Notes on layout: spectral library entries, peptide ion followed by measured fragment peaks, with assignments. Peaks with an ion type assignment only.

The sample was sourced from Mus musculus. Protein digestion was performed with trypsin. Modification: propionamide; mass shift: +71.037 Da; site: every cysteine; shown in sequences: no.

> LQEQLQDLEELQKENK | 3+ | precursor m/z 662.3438
mass=147.113, height=142 y_1
mass=225.123, height=523 b_2-NH3
mass=242.150, height=1000 b_2
mass=261.155, height=376 y_2
mass=354.166, height=105 b_3-NH3
mass=371.193, height=252 b_3
mass=372.186, height=177 y_3-H2O
mass=482.220, height=128 b_4-NH3
mass=499.245, height=130 b_4
mass=518.290, height=191 y_4
mass=629.329, height=113 y_5-NH3
mass=646.350, height=161 y_5
mass=743.878, height=177 y_12++
mass=759.430, height=170 y_6
mass=799.419, height=127 y_13-NH3++
mass=863.419, height=146 y_14-H2O++
mass=872.429, height=300 y_14++
mass=888.470, height=281 y_7
mass=1017.518, height=299 y_8
mass=1130.601, height=165 y_9
mass=1486.748, height=105 y_12
Confidence: confident